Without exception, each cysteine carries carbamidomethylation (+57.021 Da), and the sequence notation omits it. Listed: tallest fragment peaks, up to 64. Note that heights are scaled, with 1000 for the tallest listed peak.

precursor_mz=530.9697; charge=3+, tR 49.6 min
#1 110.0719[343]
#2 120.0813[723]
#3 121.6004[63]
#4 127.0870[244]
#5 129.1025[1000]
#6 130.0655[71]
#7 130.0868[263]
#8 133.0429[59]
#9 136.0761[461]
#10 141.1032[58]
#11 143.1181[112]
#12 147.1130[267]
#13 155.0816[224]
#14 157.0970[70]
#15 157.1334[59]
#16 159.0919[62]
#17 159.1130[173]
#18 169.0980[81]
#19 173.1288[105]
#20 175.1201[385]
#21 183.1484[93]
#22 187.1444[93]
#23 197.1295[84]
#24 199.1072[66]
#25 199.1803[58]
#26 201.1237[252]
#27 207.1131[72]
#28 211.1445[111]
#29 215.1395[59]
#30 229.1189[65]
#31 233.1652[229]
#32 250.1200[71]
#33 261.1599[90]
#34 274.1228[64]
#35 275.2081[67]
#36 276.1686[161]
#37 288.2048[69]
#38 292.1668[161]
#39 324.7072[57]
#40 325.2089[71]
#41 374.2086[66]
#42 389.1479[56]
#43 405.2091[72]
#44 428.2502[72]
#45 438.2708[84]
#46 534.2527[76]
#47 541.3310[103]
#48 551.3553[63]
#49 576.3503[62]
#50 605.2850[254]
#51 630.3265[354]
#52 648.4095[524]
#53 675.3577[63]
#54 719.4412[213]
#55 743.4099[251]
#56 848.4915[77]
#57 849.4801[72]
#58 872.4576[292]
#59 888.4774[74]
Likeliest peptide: KICLDLQ(+0.98)APLYKK
P(correct): 99%
Chemical formula: C73H123N17O20S
Calculated mass: 1589.8851 Da
Precursor error: +1.4 ppm
Share of listed intensity explained: 44%
From protein: Platelet factor 4 (PF4, P02776)
Location: 81-93
Matched peaks:
129.1025,y1-H2O
130.0868,y1-NH3
133.0429,imm(C(cam))
136.0761,imm(Y)
147.1130,y1
275.2081,y2
324.7072,y5^2+
374.2086,internal PLY
389.1479,internal CLD
438.2708,y3
551.3553,y4
630.3265,b5
648.4095,y5
675.3577,y11^2+
719.4412,y6
743.4099,b6
848.4915,y7
872.4576,b7

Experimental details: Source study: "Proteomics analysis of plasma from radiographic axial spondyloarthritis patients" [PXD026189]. The sample was taken from Homo sapiens. The sample: material: depleted plasma; treatment: adalimumab; clinical group: axial spondyloarthritis, responder. The sample was digested using trypsin. The experiment used Q Exactive HF as its mass spectrometer.